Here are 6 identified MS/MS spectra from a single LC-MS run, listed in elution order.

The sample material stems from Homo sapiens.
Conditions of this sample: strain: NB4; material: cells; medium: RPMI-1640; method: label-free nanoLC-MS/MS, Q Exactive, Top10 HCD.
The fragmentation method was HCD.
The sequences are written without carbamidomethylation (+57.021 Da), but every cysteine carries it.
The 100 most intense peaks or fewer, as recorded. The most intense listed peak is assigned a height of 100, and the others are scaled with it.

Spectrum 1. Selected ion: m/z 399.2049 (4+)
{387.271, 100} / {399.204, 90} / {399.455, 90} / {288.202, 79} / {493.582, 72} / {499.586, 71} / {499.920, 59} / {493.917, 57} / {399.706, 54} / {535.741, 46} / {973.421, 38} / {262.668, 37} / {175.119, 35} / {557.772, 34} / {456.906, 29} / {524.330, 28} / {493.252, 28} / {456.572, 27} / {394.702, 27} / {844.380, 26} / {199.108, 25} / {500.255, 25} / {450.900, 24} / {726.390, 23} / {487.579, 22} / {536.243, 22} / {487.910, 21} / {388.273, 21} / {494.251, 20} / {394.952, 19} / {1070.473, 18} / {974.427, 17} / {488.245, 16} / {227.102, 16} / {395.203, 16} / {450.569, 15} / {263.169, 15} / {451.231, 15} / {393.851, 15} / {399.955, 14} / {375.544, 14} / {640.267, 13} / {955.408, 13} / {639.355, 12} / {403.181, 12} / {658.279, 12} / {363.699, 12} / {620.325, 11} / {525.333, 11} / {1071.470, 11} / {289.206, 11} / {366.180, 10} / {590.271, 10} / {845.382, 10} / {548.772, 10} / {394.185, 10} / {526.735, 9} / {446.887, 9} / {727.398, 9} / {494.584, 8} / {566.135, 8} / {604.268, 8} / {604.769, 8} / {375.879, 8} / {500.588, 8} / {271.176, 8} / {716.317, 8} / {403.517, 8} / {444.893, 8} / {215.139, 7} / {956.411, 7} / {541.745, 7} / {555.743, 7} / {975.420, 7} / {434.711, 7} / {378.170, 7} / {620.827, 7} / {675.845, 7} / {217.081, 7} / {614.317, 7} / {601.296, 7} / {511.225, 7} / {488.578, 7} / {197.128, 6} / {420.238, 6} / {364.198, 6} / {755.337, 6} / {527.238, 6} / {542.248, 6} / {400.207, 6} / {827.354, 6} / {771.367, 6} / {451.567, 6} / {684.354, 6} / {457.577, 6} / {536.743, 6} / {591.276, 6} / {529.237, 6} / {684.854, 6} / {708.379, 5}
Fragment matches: 175.119 is y1; 199.108 is a2; 227.102 is b2; 262.668 is y4^2; 263.169 is y4^2 isotope; 271.176 is y2-17; 288.202 is y2; 289.206 is y2 isotope; 363.699 is y6^2; 364.198 is y6^2 isotope; 375.544 is y9^3; 375.879 is y9^3 isotope; 378.170 is b6^2; 387.271 is y3; 388.273 is y3 isotope; 394.702 is p-18^4; 394.952 is p-17^4; 395.203 is p-17^4 isotope; 399.204 is p^4; 399.455 is p^4 isotope; 399.706 is p^4 2nd isotope; 399.955 is p^4 3rd isotope; 403.181 is b10^3; 403.517 is b10^3 isotope; 420.238 is y7^2; 434.711 is b7^2; 456.572 is y11^3; 456.906 is y11^3 isotope; 499.586 is y12^3; 499.920 is y12^3 isotope; 500.255 is y12^3 2nd isotope; 500.588 is y12^3 3rd isotope; 524.330 is y4; 525.333 is y4 isotope; 526.735 is b9-18^2; 527.238 is b9-18^2 isotope; 529.237 is int(EQDR); 535.741 is b9^2; 536.243 is b9^2 isotope; 536.743 is b9^2 2nd isotope; 604.268 is b10^2; 604.769 is b10^2 isotope; 620.325 is y10^2; 620.827 is y10^2 isotope; 639.355 is y5; 675.845 is y11-17^2; 684.354 is y11^2; 684.854 is y11^2 isotope; 708.379 is y6-18; 726.390 is y6; 727.398 is y6 isotope; 755.337 is b6; 1070.473 is b9; 1071.470 is b9 isotope
Candidates:
1. PEQDREISDHVLR (99%)

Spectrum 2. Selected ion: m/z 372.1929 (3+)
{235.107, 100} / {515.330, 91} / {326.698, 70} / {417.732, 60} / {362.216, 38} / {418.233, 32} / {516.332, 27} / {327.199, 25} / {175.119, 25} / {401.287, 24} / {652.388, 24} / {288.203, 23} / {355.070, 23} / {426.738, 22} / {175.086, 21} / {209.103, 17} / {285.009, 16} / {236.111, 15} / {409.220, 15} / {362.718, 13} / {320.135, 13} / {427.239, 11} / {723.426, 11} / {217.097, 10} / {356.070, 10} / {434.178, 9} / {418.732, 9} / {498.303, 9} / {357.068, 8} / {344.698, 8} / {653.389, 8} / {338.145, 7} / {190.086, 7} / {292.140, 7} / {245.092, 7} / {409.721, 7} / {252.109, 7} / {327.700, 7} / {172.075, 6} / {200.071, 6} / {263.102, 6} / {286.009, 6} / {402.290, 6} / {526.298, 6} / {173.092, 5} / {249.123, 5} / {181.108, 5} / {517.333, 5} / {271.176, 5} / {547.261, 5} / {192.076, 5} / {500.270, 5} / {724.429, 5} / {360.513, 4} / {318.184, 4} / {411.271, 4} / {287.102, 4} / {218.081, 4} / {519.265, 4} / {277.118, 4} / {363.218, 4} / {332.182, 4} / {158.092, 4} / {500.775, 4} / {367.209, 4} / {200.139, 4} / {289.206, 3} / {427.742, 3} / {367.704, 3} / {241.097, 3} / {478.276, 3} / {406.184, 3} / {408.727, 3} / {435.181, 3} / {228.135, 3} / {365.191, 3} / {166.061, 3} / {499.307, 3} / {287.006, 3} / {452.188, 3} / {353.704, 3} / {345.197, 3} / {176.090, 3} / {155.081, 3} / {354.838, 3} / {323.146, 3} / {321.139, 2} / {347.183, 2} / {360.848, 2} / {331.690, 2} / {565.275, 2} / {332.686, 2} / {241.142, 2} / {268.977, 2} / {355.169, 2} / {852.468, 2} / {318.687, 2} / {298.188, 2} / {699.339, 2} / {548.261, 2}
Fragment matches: 158.092 is y1-17; 175.119 is y1; 181.108 is int(AH-28); 200.139 is int(NI-28); 209.103 is int(AH); 228.135 is int(NI); 235.107 is a2; 236.111 is a2 isotope; 245.092 is b2-18; 249.123 is int(FE-28); 252.109 is int(HN); 263.102 is b2; 271.176 is y2-17; 277.118 is int(FE); 288.203 is y2; 289.206 is y2 isotope; 318.184 is y5-17^2; 318.687 is y5-17^2 isotope; 320.135 is int(EAH-18); 321.139 is int(EAH-18) isotope; 323.146 is int(AHN); 326.698 is y5^2; 327.199 is y5^2 isotope; 327.700 is y5^2 2nd isotope; 338.145 is int(EAH); 353.704 is y6-17^2; 362.216 is y6^2; 362.718 is y6^2 isotope; 363.218 is y6^2 2nd isotope; 365.191 is int(HNI); 401.287 is y3; 402.290 is y3 isotope; 417.732 is y7-18^2; 418.233 is y7-18^2 isotope; 418.732 is y7-18^2 2nd isotope; 426.738 is y7^2; 427.239 is y7^2 isotope; 427.742 is y7^2 2nd isotope; 452.188 is int(EAHN); 478.276 is int(HNIL); 498.303 is y4-17; 499.307 is y4-17 isotope; 500.270 is y8^2; 500.775 is y8^2 isotope; 515.330 is y4; 516.332 is y4 isotope; 517.333 is y4 2nd isotope; 652.388 is y5; 653.389 is y5 isotope; 723.426 is y6; 724.429 is y6 isotope; 852.468 is y7
Candidates:
1. DFEAHNILR (99%)

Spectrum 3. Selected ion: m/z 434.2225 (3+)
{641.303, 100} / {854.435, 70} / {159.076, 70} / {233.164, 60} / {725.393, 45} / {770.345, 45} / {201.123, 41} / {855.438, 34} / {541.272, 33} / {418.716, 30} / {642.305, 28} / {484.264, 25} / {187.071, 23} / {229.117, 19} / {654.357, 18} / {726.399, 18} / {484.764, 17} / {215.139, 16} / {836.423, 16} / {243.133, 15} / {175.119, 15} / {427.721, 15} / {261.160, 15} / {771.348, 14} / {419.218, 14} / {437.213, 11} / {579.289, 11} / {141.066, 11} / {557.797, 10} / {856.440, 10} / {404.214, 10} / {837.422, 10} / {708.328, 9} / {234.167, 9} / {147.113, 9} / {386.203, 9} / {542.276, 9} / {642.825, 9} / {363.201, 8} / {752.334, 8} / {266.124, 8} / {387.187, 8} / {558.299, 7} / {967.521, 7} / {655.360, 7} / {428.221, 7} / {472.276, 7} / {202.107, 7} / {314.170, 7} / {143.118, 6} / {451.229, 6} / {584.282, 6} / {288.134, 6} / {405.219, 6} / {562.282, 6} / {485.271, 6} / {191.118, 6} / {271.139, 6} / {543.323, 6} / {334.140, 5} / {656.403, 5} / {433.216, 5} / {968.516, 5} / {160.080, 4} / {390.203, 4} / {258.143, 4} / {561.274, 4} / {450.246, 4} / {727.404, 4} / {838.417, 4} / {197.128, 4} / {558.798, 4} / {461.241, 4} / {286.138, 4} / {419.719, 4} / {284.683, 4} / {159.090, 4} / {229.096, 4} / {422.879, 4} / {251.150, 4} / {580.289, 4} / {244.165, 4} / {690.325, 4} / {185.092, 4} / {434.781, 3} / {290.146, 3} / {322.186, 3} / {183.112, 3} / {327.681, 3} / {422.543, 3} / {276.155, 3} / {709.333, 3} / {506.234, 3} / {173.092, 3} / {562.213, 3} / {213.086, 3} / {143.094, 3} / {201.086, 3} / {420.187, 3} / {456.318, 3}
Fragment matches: 147.113 is y1; 159.076 is a2; 160.080 is a2 isotope; 173.092 is int(EA-28); 187.071 is b2; 201.086 is int(EA); 215.139 is int(IE-28); 233.164 is int(FI-28); 234.167 is int(FI-28) isotope; 243.133 is int(IE); 251.150 is int(LH); 258.143 is y2-18; 261.160 is int(FI); 266.124 is int(HQ); 271.139 is y4^2; 276.155 is y2; 314.170 is int(IEA); 322.186 is int(ALH); 327.681 is y5^2; 334.140 is b3; 363.201 is y6^2; 386.203 is y3-18; 387.187 is y3-17; 390.203 is int(FIE); 404.214 is y3; 405.219 is y3 isotope; 418.716 is y7-18^2; 419.218 is y7-18^2 isotope; 419.719 is y7-18^2 2nd isotope; 427.721 is y7^2; 428.221 is y7^2 isotope; 450.246 is int(ALHQ); 451.229 is int(EALH); 461.241 is int(AFIE); 484.264 is y8^2; 484.764 is y8^2 isotope; 541.272 is y4; 542.276 is y4 isotope; 557.797 is y9^2; 558.299 is y9^2 isotope; 558.798 is y9^2 2nd isotope; 654.357 is y5; 655.360 is y5 isotope; 725.393 is y6; 726.399 is y6 isotope; 727.404 is y6 2nd isotope; 836.423 is y7-18; 837.422 is y7-18 isotope; 854.435 is y7; 855.438 is y7 isotope; 856.440 is y7 2nd isotope; 967.521 is y8; 968.516 is y8 isotope
Candidates:
1. DAFIEALHQEK (99%)

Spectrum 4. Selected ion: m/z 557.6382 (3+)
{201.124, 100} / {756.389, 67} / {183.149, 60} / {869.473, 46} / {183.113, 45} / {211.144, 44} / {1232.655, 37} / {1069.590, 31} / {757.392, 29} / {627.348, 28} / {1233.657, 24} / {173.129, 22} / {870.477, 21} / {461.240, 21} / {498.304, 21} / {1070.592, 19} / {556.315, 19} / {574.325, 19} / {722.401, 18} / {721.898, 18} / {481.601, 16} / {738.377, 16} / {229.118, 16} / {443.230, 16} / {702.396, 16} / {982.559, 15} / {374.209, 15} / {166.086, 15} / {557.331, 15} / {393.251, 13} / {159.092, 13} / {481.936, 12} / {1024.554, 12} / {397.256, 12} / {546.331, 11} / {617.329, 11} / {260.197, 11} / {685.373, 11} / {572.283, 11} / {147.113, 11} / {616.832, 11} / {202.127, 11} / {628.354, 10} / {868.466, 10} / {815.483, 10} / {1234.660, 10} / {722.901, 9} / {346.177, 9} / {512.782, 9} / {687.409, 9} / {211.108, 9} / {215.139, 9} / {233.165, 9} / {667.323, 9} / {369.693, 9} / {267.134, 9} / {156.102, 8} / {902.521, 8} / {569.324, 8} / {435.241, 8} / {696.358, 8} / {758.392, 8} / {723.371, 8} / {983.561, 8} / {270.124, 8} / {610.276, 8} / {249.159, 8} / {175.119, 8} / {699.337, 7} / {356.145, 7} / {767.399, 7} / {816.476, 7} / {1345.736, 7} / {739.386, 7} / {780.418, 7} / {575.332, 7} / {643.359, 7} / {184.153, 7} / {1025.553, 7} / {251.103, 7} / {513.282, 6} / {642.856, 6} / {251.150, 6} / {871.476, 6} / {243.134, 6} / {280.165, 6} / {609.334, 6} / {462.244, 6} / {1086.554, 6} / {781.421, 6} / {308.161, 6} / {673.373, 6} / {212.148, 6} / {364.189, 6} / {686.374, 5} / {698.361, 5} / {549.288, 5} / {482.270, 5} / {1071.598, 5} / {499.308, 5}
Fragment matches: 147.113 is y1; 183.149 is int(PL-28); 184.153 is int(PL-28) isotope; 201.124 is a2; 202.127 is a2 isotope; 211.108 is b2-18; 211.144 is int(PL); 212.148 is int(PL) isotope; 215.139 is int(LE-28); 229.118 is b2; 243.134 is int(LE); 251.103 is int(YS); 251.150 is int(HL); 260.197 is y2; 308.161 is b3-18; 346.177 is int(LYS-18); 364.189 is int(LYS); 369.693 is y6-18^2; 374.209 is int(PLY); 397.256 is y3; 435.241 is y7^2; 461.240 is int(PLYS); 462.244 is int(PLYS) isotope; 481.601 is y12^3; 481.936 is y12^3 isotope; 482.270 is y12^3 2nd isotope; 498.304 is y4; 499.308 is y4 isotope; 574.325 is int(PLYSL); 575.332 is int(PLYSL) isotope; 609.334 is y5-18; 616.832 is y10^2; 617.329 is y10^2 isotope; 627.348 is y5; 628.354 is y5 isotope; 673.373 is y11^2; 687.409 is int(PLYSLL); 721.898 is y12^2; 722.401 is y12^2 isotope; 722.901 is y12^2 2nd isotope; 738.377 is y6-18; 739.386 is y6-18 isotope; 756.389 is y6; 757.392 is y6 isotope; 758.392 is y6 2nd isotope; 869.473 is y7; 870.477 is y7 isotope; 871.476 is y7 2nd isotope; 982.559 is y8; 983.561 is y8 isotope; 1069.590 is y9; 1070.592 is y9 isotope; 1071.598 is y9 2nd isotope; 1232.655 is y10; 1233.657 is y10 isotope; 1234.660 is y10 2nd isotope; 1345.736 is y11
Candidates:
1. EVPLYSLLEQ(+0.98)THLK (99%)

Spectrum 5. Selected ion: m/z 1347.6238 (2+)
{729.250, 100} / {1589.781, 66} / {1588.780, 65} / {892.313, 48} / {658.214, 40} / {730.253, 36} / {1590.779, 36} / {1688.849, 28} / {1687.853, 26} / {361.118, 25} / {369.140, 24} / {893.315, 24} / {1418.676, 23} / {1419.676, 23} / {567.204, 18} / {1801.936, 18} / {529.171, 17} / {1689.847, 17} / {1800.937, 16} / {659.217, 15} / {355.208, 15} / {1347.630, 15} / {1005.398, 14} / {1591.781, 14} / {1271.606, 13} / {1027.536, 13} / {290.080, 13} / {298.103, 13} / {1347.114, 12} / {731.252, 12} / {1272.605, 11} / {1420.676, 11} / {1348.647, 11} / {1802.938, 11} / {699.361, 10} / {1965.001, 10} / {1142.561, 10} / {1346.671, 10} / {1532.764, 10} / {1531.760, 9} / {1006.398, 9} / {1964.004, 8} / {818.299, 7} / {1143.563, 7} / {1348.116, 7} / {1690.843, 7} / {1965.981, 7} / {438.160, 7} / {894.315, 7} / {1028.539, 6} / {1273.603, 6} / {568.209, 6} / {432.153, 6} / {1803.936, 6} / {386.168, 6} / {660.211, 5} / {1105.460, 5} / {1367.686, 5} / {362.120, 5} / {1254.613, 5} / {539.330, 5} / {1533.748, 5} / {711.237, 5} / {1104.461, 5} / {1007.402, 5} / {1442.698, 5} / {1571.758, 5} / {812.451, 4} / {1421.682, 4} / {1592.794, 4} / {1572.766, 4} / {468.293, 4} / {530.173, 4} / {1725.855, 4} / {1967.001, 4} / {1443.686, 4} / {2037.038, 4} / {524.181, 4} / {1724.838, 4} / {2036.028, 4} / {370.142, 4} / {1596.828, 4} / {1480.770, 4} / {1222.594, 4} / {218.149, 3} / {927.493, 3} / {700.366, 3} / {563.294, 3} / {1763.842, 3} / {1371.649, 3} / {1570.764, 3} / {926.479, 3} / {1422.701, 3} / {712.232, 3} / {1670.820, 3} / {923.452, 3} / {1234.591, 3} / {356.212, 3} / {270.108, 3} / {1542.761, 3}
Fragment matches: 218.149 is y2; 355.208 is y3; 356.212 is y3 isotope; 361.118 is int(EAC); 362.120 is int(EAC) isotope; 432.153 is int(ACEA); 468.293 is y4; 524.181 is int(CEAY); 539.330 is y5; 699.361 is y6; 700.366 is y6 isotope; 812.451 is y7; 926.479 is y8; 1027.536 is y9; 1028.539 is y9 isotope; 1142.561 is y10; 1143.563 is y10 isotope; 1271.606 is y11; 1272.605 is y11 isotope; 1273.603 is y11 2nd isotope; 1347.630 is p^2; 1418.676 is y12; 1419.676 is y12 isotope; 1420.676 is y12 2nd isotope; 1421.682 is y12 3rd isotope; 1531.760 is y13; 1532.764 is y13 isotope; 1570.764 is y14-18; 1571.758 is y14-17; 1572.766 is y14-17 isotope; 1588.780 is y14; 1589.781 is y14 isotope; 1590.779 is y14 2nd isotope; 1591.781 is y14 3rd isotope; 1670.820 is y15-17; 1687.853 is y15; 1688.849 is y15 isotope; 1689.847 is y15 2nd isotope; 1690.843 is y15 3rd isotope; 1800.937 is y16; 1801.936 is y16 isotope; 1802.938 is y16 2nd isotope; 1803.936 is y16 3rd isotope; 1964.004 is y17; 1965.001 is y17 isotope
Candidates:
1. (+42.01)-QEACEAYLVGLFEDTNLCAIHAK (90%)

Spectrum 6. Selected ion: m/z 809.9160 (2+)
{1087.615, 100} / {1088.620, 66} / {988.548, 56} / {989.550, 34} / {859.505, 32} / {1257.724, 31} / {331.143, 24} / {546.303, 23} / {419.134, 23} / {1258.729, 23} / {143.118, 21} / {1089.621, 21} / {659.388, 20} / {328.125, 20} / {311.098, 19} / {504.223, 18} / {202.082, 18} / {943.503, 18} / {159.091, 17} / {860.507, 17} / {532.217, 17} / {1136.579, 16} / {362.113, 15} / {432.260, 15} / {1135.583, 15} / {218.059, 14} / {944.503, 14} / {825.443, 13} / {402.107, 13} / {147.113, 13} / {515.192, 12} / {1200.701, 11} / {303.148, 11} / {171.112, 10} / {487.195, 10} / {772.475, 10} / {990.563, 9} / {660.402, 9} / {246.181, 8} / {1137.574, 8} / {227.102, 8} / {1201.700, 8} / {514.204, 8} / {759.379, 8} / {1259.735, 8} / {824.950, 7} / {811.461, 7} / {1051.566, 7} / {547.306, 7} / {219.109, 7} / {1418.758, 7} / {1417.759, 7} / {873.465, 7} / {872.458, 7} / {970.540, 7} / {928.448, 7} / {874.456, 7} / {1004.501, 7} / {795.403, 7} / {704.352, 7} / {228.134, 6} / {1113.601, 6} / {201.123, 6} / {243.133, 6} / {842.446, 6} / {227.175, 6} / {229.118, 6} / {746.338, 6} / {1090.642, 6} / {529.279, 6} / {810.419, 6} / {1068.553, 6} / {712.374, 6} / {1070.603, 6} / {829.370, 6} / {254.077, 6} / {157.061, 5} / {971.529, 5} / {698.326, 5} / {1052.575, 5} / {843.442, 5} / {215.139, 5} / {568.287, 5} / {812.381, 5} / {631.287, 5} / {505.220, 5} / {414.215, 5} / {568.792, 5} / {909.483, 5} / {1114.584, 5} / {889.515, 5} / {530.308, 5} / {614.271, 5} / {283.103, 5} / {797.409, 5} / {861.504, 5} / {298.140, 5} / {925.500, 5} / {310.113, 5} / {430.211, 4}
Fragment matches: 143.118 is int(GI-28); 147.113 is y1; 159.091 is W immonium; 171.112 is int(GI); 201.123 is int(SI); 202.082 is b2; 218.059 is int(CG); 227.175 is int(IL); 228.134 is int(LN); 229.118 is int(VE); 246.181 is y2; 331.143 is int(CGI); 362.113 is b3; 402.107 is b4-17; 414.215 is int(LNW); 419.134 is b4; 430.211 is int(CGIV); 432.260 is y3; 504.223 is a5; 514.204 is b5-18; 515.192 is b5-17; 529.279 is y4-17; 532.217 is b5; 546.303 is y4; 547.306 is y4 isotope; 631.287 is b6; 659.388 is y5; 772.475 is y6; 859.505 is y7; 860.507 is y7 isotope; 861.504 is y7 2nd isotope; 970.540 is y8-18; 971.529 is y8-17; 988.548 is y8; 989.550 is y8 isotope; 1087.615 is y9; 1088.620 is y9 isotope; 1089.621 is y9 2nd isotope; 1200.701 is y10; 1201.700 is y10 isotope; 1257.724 is y11; 1258.729 is y11 isotope; 1259.735 is y11 2nd isotope; 1417.759 is y12; 1418.758 is y12 isotope
Candidates:
1. SNCGIVESILNWVK (99%)